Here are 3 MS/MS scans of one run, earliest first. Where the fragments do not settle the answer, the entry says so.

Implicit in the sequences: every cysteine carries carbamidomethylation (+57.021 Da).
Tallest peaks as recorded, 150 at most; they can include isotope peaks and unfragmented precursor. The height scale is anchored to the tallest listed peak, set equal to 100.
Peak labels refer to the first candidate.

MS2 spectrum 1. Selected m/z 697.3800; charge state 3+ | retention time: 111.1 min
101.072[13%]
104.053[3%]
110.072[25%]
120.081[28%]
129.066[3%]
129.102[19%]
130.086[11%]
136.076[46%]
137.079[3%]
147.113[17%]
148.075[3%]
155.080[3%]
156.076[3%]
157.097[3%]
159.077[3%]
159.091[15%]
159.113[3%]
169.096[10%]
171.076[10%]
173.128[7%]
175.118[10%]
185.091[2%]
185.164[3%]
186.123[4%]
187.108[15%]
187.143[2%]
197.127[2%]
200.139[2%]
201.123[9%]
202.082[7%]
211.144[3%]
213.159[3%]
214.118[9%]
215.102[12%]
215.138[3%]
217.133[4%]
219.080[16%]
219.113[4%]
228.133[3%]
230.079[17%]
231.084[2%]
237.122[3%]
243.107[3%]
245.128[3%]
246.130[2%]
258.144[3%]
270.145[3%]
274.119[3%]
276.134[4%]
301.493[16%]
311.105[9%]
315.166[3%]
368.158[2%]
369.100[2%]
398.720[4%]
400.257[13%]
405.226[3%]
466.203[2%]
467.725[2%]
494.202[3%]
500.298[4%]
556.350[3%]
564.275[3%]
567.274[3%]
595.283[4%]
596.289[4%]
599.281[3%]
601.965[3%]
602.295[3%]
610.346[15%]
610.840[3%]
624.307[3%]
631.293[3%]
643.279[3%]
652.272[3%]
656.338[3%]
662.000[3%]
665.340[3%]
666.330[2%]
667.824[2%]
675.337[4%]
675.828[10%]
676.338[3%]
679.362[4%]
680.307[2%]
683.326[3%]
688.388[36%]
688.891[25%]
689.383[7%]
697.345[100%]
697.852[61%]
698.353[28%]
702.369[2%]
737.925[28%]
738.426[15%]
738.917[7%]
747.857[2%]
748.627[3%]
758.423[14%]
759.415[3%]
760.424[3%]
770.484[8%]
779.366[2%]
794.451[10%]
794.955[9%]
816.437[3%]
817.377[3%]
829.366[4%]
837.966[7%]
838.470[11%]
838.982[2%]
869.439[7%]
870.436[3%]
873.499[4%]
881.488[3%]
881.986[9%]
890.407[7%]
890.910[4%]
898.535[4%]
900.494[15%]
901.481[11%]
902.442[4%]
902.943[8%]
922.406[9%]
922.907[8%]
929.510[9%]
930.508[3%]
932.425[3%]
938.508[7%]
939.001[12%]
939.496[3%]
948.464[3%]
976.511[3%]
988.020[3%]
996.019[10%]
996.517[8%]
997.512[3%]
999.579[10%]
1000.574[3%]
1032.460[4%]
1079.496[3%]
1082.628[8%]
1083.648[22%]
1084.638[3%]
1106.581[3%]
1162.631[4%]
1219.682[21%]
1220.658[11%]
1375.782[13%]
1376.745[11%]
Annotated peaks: imm Q at 101.072, y1-H2O at 129.102, y1-NH3 at 130.086, imm Y at 136.076, imm Y iso1 at 137.079, y1 at 147.113, a2 at 187.108, internal GVG at 214.118, b2 at 215.102, y4 at 400.257, y9++ at 500.298, y5 at 556.350, y11++ at 610.346, y13++ at 688.388, y13++ iso1 at 688.891, y14++ at 737.925, y14++ iso1 at 738.426, y7 at 770.484, y15++ at 794.451, y15++ iso1 at 794.955, y16++ at 837.966, y16++ iso1 at 838.470, y17++ at 881.488, y8 at 898.535, y18-H2O++ at 929.510, y18++ at 938.508, y19++ at 996.019, y19++ iso1 at 996.517, y9 at 999.579, y10 at 1162.631, y11 at 1219.682, y13 at 1375.782
Peptide matches:
1. VN[Deamidated]NSSLVGVGYTQTLRPGVK (0.60)
2. VNN[Deamidated]SSLVGVGYTQTLRPGVK (0.30)

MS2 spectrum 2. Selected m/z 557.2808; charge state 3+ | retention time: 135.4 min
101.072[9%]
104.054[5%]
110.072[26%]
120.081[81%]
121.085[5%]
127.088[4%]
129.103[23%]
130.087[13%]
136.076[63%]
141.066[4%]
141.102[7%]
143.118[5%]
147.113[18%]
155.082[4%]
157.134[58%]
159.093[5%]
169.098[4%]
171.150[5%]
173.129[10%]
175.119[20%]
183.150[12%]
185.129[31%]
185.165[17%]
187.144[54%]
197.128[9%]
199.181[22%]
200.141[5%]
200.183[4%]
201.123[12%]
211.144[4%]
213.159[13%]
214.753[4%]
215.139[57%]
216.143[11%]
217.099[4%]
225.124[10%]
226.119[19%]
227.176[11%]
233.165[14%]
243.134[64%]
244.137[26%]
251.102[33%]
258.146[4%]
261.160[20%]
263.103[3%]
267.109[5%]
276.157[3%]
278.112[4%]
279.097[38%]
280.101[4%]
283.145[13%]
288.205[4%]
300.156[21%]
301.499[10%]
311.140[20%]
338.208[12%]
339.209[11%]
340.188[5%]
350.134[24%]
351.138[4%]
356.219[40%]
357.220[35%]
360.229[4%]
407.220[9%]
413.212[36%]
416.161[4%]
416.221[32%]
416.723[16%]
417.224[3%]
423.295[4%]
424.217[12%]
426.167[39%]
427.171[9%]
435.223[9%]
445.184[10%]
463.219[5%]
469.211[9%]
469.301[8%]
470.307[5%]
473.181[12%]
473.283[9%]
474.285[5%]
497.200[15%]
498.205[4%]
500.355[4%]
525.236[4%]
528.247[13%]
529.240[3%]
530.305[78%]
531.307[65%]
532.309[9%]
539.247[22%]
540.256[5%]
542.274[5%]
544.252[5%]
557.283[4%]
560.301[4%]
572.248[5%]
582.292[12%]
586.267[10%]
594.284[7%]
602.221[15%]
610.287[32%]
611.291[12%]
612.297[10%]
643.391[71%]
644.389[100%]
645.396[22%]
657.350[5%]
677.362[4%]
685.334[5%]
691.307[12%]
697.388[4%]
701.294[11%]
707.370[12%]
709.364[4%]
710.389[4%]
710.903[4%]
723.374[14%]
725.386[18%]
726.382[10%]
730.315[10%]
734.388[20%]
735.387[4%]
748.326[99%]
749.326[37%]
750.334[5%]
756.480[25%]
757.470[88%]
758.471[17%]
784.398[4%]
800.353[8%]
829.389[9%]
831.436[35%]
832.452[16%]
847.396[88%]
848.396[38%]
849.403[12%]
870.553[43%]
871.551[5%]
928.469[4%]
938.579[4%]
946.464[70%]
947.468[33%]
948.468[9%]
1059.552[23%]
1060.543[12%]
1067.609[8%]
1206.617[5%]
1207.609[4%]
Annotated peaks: imm H at 110.072, imm F at 120.081, imm F iso1 at 121.085, y1-H2O at 129.103, y1-NH3 at 130.087, imm Y at 136.076, y1 at 147.113, a2 at 157.134, b2 at 185.129, y2-H2O at 258.146, y2 at 276.157, b3 at 300.156, internal ADY at 350.134, internal ADY iso1 at 351.138, internal FIV at 360.229, y3 at 413.212, internal DYF at 426.167, internal DYF iso1 at 427.171, a4 at 435.223, b4 at 463.219, internal GYDH at 473.181, internal ADYF at 497.200, internal ADYF iso1 at 498.205, y4 at 528.247, a5 at 582.292, b5 at 610.287, b5 iso1 at 611.291, y5 at 691.307, b6 at 723.374, y6-H2O at 730.315, y6 at 748.326, y6 iso1 at 749.326, y6 iso2 at 750.334, y7-H2O at 829.389, y7 at 847.396, y7 iso1 at 848.396, y7 iso2 at 849.403, y8 at 946.464, y8 iso1 at 947.468, y8 iso2 at 948.468, y9 at 1059.552, y10 at 1206.617
Peptide matches:
1. LADYFIVVGYDHEK picked at isotope +1 (0.99)

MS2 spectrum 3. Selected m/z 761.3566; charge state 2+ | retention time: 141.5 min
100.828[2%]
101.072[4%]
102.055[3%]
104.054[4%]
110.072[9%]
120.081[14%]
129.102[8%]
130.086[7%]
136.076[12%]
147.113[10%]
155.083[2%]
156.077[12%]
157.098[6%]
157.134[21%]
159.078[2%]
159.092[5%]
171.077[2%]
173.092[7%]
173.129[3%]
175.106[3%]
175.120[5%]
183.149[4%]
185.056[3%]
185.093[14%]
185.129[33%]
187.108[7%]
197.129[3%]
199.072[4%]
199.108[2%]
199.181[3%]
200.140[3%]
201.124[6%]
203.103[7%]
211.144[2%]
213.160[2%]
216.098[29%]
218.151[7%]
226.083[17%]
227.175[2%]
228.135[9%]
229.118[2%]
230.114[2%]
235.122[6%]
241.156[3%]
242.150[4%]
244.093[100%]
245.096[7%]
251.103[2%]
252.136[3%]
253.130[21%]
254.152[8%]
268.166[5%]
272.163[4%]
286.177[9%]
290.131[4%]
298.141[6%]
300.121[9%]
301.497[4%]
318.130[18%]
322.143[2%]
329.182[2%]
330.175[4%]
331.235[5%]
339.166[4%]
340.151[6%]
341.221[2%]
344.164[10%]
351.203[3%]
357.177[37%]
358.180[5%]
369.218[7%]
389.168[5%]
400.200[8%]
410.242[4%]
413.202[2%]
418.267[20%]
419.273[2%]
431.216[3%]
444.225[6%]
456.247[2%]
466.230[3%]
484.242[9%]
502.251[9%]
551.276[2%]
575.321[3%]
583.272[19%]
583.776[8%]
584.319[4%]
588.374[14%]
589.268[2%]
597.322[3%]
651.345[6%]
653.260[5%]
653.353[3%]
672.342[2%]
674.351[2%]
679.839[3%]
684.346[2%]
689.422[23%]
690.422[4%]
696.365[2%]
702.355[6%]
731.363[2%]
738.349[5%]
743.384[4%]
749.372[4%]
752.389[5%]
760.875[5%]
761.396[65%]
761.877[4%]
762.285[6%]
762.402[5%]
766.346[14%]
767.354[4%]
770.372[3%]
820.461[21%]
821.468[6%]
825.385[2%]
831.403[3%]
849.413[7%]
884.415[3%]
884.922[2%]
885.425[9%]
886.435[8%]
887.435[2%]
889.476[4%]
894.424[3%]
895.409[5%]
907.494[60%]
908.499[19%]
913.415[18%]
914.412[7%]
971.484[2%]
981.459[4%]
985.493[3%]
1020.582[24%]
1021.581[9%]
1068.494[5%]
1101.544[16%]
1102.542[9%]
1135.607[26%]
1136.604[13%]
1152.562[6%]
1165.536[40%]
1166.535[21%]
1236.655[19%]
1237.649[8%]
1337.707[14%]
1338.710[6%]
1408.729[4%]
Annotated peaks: imm E at 102.055, imm M at 104.054, imm H at 110.072, imm F at 120.081, imm Y at 136.076, y1 at 156.077, a2 at 216.098, b2-H2O at 226.083, y2-H2O at 235.122, b2 at 244.093, b2 iso1 at 245.096, y2 at 253.130, a3 at 329.182, b3-H2O at 339.166, b3-NH3 at 340.151, b3 at 357.177, b3 iso1 at 358.180, y3 at 400.200, y10-CH4SO++ at 551.276, y10++ at 583.272, y10++ iso1 at 583.776, y5 at 584.319, internal PSSYM[Oxidation]A at 653.260, y6 at 731.363, y7 at 894.424, y8 at 981.459, y9 at 1068.494, y10-CH4SO at 1101.544, y10-CH4SO iso1 at 1102.542, y10 at 1165.536, y10 iso1 at 1166.535
Peptide matches:
1. NEIPSSYM[Oxidation]ALFPH (0.99)
Precursor error: +1.1 ppm
Specificity: one end was not made by the enzyme

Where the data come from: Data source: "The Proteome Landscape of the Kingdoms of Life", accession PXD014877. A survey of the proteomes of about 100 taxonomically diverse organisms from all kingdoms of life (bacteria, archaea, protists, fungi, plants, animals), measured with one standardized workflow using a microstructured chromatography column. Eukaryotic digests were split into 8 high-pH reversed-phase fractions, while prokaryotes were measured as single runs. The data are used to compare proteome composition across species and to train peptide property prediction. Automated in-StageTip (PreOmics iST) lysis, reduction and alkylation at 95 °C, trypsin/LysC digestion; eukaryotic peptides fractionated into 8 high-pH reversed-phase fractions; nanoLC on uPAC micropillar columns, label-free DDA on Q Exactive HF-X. The sample: organism: Gallus gallus; fraction: high-pH fraction 7. Digest: trypsin. Fragmentation: HCD.